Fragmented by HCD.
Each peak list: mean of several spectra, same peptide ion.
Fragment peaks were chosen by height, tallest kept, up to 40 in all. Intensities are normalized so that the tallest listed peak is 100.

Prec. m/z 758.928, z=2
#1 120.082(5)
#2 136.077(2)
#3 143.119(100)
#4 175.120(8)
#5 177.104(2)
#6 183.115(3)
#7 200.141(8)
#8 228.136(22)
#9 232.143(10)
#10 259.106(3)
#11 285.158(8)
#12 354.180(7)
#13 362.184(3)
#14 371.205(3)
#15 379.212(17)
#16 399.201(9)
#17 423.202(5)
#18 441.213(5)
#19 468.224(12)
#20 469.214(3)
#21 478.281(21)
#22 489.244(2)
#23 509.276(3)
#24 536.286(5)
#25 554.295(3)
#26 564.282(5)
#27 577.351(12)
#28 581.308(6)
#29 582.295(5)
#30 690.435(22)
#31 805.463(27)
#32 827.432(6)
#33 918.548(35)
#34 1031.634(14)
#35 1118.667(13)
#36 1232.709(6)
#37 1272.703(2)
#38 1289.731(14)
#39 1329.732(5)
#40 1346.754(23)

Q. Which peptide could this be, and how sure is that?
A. [+57.0215]-LGGNSLLDLVVFGR
Conf.: high, 99%

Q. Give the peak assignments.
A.
ion	m/z
imm F	120.082
a1	143.119
y1	175.120
a2	200.141
b2	228.136
y2	232.143
internal GNS	259.106
b3	285.158
y3-NH3	362.184
a4	371.205
y3	379.212
b4	399.201
b5-H2O	468.224
y4	478.281
y5	577.351
b6-H2O	581.308
b6-NH3	582.295
y6	690.435
y7	805.463
b8	827.432
y8	918.548
y9	1031.634
y10	1118.667
y11	1232.709
y12-NH3	1272.703
y12	1289.731
y13-NH3	1329.732
y13	1346.754

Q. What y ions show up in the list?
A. y1, y2, y3, y4, y5, y6, y7, y8, y9, y10, y11, y12 and y13.

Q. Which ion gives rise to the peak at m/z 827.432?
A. m/z 827.432 is identified as b8, representing the first 8 residues (LGGNSLLD), charge 1+.